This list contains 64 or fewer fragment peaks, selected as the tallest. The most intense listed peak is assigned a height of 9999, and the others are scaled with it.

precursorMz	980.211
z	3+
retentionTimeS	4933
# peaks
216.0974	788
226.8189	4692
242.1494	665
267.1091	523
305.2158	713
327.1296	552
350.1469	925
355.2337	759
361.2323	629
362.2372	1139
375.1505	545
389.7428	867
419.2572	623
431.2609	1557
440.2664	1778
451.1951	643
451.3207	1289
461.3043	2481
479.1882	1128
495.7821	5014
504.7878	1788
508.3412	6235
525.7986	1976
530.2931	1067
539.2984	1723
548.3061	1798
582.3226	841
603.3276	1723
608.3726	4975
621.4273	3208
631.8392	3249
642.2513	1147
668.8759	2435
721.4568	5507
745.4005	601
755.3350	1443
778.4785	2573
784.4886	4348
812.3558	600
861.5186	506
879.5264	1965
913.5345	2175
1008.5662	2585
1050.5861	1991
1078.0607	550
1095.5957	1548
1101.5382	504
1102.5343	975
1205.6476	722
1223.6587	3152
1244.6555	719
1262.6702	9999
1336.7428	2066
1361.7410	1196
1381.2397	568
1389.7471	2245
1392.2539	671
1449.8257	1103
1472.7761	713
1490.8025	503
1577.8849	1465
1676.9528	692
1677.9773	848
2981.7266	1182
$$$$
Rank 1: [TMTpro]-GVFIGTESQIIQVPDHEYLGK[TMTpro] (confident)
PTMs: a TMTpro tag on the N-terminus and a TMTpro tag on K21 | Molecular formula: C122[13C]14H214N28[15N]4O39 | Backbone bonds with an ion: 19 of 20 | Taxon: Bdellovibrio bacteriovorus | Measured neutral mass: 2937.611 Da
Annotation: 216.10 is int(SQ) | 242.15 is int(QI) | 267.11 is int(HE) | 305.22 is cleaved tag | 350.15 is int(PDH) | 355.23 is int(QII) | 362.24 is b1+ | 375.15 is int(GTES) | 451.32 is y1+ | 461.30 is b2+ | 479.19 is int(PDHE) | 508.34 is y2+ | 525.80 is y6++ | 608.37 is b3+ | 621.43 is y3+ | 631.84 is y8++ | 642.25 is int(PDHEY) | 721.46 is b4+ | 745.40 is y10++ | 755.34 is int(PDHEYL) | 778.48 is b5+ | 784.49 is y4+ | 861.52 is b6-H2O+ | 879.53 is b6+ | 913.53 is y5+ | 1008.57 is b7+ | 1050.59 is y6+ | 1095.60 is b8+ | 1205.65 is b9-H2O+ | 1223.66 is b9+ | 1244.66 is b20++ | 1262.67 is y8+ | 1336.74 is b10+ | 1361.74 is y9+ | 1449.83 is b11+ | 1472.78 is y10-NH3+ | 1577.88 is b12+ | 1676.95 is b13+

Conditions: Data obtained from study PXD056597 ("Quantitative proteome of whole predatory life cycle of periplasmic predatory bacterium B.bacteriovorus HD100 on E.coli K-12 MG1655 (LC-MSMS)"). Sampled organism(s): Bdellovibrio bacteriovorus HD100. Recorded for this sample: strain: HD100 and K-12 MG1655; material: cell pellet; genotype: wild type; medium: Ca/HEPES buffer. Enzymatic digestion was performed using trypsin. The mass spectrometer was Orbitrap Fusion Lumos.